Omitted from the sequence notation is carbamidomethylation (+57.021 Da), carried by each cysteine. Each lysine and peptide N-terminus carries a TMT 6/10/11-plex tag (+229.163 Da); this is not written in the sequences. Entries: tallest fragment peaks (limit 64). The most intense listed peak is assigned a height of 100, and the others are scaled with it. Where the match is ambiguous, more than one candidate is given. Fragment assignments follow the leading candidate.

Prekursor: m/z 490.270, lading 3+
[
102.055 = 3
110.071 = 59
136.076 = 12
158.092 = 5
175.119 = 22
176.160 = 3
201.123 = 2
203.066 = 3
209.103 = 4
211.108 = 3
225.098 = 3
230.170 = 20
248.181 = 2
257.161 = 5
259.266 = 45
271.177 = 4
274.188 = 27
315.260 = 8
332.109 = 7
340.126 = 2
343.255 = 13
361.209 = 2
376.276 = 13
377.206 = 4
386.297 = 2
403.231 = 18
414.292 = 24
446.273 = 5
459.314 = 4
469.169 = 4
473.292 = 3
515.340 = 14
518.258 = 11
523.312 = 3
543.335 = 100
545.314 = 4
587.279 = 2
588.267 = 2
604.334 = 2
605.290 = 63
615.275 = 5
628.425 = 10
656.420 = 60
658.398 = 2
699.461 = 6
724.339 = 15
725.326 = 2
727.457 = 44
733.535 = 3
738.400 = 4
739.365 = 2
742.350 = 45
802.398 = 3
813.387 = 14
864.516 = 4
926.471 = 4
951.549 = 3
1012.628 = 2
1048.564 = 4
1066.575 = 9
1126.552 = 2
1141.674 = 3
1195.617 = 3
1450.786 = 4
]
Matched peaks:
mz,ion
175.119,y1 +R
274.188,y2 +V
403.231,y3 +E
518.258,y4 +D
605.290,y5 +S
742.350,y6 +H
813.387,y7 +A
926.471,y8 +L
1126.552,y10 +AE
343.255,b1 +L
414.292,b2 +A
543.335,b3 +E
656.420,b4 +L
727.457,b5 +A
864.516,b6 +H
951.549,b7 +S
1066.575,b8 +D
1195.617,b9 +E
158.092,y1-NH3
257.161,y2-NH3
587.279,y5-H2O
588.267,y5-NH3
724.339,y6-H2O
725.326,y6-NH3
1048.564,b8-H2O
315.260,a1
386.297,a2
515.340,a3
628.425,a4
699.461,a5
203.066,internal SD
209.103,internal AH
225.098,internal HS
332.109,internal SDE
340.126,internal HSD
469.169,internal HSDE
102.055,immonium E
110.071,immonium H
230.170,whole tag
Hits:
1. LAELAHSDEVR 99%
PTMs: only the fixed ones | Elemental formula: C60[13C]4H106N17[15N]O21 | Theoretical neutral mass: 1467.7884 Da | Explained intensity: 82% | Bond coverage: 10 of 10 | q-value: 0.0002 | Protein: Uncharacterized protein YhjR (yhjR, O07572) | Location: 39-49 | Species: Bacillus subtilis | Precursor neutral mass: 1467.788 Da | Stretches of unproven order: none

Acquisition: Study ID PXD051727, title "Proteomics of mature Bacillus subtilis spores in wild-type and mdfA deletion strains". The sample is from Bacillus subtilis PY79. The sample: strain: PY79; material: mature spores; extract: high pH reversed-phase peptide fraction; fraction: 2. The digesting enzyme was trypsin. Instrument used: Orbitrap Fusion.